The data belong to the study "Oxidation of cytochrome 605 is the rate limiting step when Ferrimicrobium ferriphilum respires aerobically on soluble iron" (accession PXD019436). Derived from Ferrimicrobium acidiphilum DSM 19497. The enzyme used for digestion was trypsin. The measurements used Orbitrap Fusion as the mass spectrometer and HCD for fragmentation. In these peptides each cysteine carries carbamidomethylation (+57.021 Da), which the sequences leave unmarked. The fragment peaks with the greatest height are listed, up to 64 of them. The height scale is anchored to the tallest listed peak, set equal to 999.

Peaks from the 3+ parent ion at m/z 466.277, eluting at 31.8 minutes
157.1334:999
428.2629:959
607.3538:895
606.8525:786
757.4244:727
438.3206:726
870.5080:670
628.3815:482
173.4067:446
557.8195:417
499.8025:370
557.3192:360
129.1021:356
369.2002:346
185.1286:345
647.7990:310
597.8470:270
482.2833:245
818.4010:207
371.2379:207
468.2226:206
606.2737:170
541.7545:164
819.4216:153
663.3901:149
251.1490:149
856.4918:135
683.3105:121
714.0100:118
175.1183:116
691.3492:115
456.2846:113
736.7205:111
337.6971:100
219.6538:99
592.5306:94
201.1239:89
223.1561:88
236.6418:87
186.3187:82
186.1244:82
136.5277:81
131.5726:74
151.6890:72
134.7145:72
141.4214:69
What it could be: {"ALVDKLESLGPVR": "confident"}
Modified residues: none
Matched intensity: 63%
Source protein: Iron-sulfur cluster carrier protein (minD, A0A0D8FSW5)
Taxon: Ferrimicrobium acidiphilum
Neutral mass: 1395.809 Da
Residues the ladder does not order: P11-V12
What each peak is: a2 = 157.1334 | y4 = 428.2629 | y11++ isotope = 607.3538 | y11++ = 606.8525 | y7 = 757.4244 | y8 = 870.5080 | y6 = 628.3815 | y10++ isotope = 557.8195 | y9++ = 499.8025 | y10++ = 557.3192 | b2 = 185.1286 | y11-H2O++ = 597.8470 | y3 = 371.2379 | y12++ = 663.3901 | b8 = 856.4918 | y1 = 175.1183 | internal-LVDK = 456.2846 | internal-SL = 201.1239 | y3++ = 186.1244